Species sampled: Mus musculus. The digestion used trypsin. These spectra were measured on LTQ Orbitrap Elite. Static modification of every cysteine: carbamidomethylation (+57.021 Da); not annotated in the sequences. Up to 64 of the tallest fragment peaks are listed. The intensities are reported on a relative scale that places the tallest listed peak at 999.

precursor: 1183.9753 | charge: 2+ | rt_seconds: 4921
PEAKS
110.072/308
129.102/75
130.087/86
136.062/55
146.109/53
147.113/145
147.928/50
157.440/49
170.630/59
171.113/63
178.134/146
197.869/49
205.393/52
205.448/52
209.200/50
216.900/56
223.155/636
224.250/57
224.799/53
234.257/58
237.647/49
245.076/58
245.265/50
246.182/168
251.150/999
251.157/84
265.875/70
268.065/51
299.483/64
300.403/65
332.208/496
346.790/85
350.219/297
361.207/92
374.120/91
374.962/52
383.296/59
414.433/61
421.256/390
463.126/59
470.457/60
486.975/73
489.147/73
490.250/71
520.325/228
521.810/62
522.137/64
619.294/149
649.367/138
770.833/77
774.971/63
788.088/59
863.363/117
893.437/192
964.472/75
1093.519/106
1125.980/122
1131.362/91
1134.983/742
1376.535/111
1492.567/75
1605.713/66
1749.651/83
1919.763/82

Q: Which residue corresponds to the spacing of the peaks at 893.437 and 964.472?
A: The peaks are 71.035 apart, matching alanine (A) with residue mass 71.037.

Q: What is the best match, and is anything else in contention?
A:
1. HLVAVEEDAES[+79.9663]EDEDEEDVK - 99%

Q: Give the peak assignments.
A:
* 251.150 = b2
* 1134.983 = prec-H3PO4(2+)
* 223.155 = a2
* 332.208 = b3-H2O
* 421.256 = b4
* 110.072 = imm. H
* 350.219 = b3
* 520.325 = b5
* 893.437 = b8
* 246.182 = y2
* 619.294 = y5
* 147.113 = y1
* 649.367 = b6
* 863.363 = y7
* 1376.535 = y12-H3PO4
* 1093.519 = b10
* 361.207 = y3
* 374.120 = int(EED)
* 130.087 = y1-NH3
* 1749.651 = y15-H3PO4
* 1919.763 = y17-H3PO4
* 964.472 = b9
* 129.102 = y1-H2O
* 489.147 = int(EDED)
* 490.250 = y4
* 171.113 = int(VA)
* 245.076 = int(ED)